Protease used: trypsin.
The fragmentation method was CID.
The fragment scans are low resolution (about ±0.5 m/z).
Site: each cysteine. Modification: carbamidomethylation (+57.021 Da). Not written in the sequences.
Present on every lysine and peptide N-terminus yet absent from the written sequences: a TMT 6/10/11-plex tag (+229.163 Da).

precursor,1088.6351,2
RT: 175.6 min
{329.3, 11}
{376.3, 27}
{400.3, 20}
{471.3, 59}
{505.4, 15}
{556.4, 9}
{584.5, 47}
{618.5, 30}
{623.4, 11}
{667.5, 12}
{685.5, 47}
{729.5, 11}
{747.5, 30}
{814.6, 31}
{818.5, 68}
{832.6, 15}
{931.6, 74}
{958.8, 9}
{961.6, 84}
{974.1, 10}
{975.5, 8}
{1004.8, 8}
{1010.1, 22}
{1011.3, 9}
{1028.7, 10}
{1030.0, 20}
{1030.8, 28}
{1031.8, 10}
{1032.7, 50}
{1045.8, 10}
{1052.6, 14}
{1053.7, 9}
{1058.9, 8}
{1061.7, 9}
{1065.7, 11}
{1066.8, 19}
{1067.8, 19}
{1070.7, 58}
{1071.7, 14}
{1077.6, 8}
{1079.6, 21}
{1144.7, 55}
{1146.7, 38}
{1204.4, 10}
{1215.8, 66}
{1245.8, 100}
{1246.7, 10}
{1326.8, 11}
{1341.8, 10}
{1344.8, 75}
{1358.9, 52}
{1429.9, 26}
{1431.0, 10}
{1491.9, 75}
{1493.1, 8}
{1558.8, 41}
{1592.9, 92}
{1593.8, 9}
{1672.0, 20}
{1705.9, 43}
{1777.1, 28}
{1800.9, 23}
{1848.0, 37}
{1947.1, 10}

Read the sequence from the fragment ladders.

A neutral mass of 2175.256 Da follows from the precursor at m/z 1088.6351 with charge 2+.

Start at 19.018 (water plus a proton) and follow the y series from the C-terminus:
y1 376.3: +357.3 = K(+229.16)
y2 505.4: +129.1 = E
y3 618.5: +113.1 = L/I
y4 747.5: +129.0 = E
y5 818.5: +71.0 = A
y6 931.6: +113.1 = L/I
y7 1030.8: +99.2 = V
y8 1144.7: +113.9 = N
y9 1215.8: +71.1 = A
y10 1344.8: +129.0 = E
y11 1491.9: +147.1 = F
y12 1592.9: +101.0 = T
y13 1705.9: +113.0 = L/I
y14 1777.1: +71.2 = A
y15 1848.0: +70.9 = A
From the last y ion to the intact peptide (MH+): 328.3 = V with the terminal +229.16

From a start of one proton (1.007), the b ions read from the N-terminal end:
b1 329.3: +328.3 = V with the terminal +229.16
b2 400.3: +71.0 = A
b3 471.3: +71.0 = A
b4 584.5: +113.2 = L/I
b5 685.5: +101.0 = T
b6 832.6: +147.1 = F
b7 961.6: +129.0 = E
b8 1032.7: +71.1 = A
b9 1146.7: +114.0 = N
b10 1245.8: +99.1 = V
b11 1358.9: +113.1 = L/I
b12 1429.9: +71.0 = A
b13 1558.8: +128.9 = E
b14 1672.0: +113.2 = L/I
b15 1800.9: +128.9 = E
End of the b ladder to MH+ - H2O: 357.4 = K(+229.16)

VAALTFEANVLAELEK matches; calculated mass 2175.256 Da. The ladders do not distinguish L from I.

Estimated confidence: 0.99
Peak identities: 329.3 b1 | 376.3 y1 | 400.3 b2 | 471.3 b3 | 505.4 y2 | 556.4 a4 | 584.5 b4 | 618.5 y3 | 667.5 b5-H2O | 685.5 b5 | 729.5 y4-H2O | 747.5 y4 | 814.6 b6-H2O | 818.5 y5 | 832.6 b6 | 931.6 y6 | 961.6 b7 | 1004.8 a8 | 1030.8 y7 | 1031.8 y7 13C | 1032.7 b8 | 1079.6 precursor-H2O²⁺ | 1144.7 y8 | 1146.7 b9 | 1215.8 y9 | 1245.8 b10 | 1246.7 b10 13C | 1326.8 y10-H2O | 1341.8 b11-NH3 | 1344.8 y10 | 1358.9 b11 | 1429.9 b12 | 1431.0 b12 13C | 1491.9 y11 | 1493.1 y11 13C | 1558.8 b13 | 1592.9 y12 | 1593.8 y12 13C | 1672.0 b14 | 1705.9 y13 | 1777.1 y14 | 1800.9 b15 | 1848.0 y15